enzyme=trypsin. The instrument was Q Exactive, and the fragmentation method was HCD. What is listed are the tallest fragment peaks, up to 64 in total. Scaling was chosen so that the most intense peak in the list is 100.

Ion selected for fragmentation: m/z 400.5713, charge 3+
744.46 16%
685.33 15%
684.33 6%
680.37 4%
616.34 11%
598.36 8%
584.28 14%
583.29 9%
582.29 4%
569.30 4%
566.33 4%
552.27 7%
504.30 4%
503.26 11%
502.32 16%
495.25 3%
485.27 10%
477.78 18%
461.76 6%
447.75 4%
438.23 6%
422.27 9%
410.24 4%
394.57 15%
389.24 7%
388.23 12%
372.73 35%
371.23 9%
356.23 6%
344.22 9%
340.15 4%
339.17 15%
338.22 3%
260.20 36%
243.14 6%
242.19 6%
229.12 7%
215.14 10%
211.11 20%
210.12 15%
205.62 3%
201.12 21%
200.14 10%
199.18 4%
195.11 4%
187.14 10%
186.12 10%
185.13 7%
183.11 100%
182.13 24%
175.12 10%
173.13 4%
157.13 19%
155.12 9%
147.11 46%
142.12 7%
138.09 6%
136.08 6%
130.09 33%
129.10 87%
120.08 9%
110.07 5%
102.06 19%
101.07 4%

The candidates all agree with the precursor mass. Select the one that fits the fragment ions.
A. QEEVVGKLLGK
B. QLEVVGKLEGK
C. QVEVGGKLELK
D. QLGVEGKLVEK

Final answer: C, QVEVGGKLELK. How many b and y ions does each candidate match? 1 for A, 1 for B, 8 for C and 1 for D.

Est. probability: 0.99
Fragment assignments: {"y1": 147.11, "y2": 260.20, "y3": 389.24, "y4": 502.32, "y6^2+": 344.22, "y7": 744.46, "y7^2+": 372.73, "y8^2+": 422.27, "y1-H2O": 129.10, "y1-NH3": 130.09, "y2-H2O": 242.19, "y3-H2O": 371.23, "y9-H2O^2+": 477.78, "b2-H2O": 210.12, "b2-NH3": 211.11, "b3-H2O": 339.17, "b3-NH3": 340.15, "b4-H2O": 438.23, "b5-H2O": 495.25, "b6-H2O": 552.27, "b7-H2O": 680.37, "b9-H2O^2+": 461.76, "a1": 101.07, "a2": 200.14, "prec-H2O^3+": 394.57, "internal GGKL": 356.23, "imm. E": 102.06}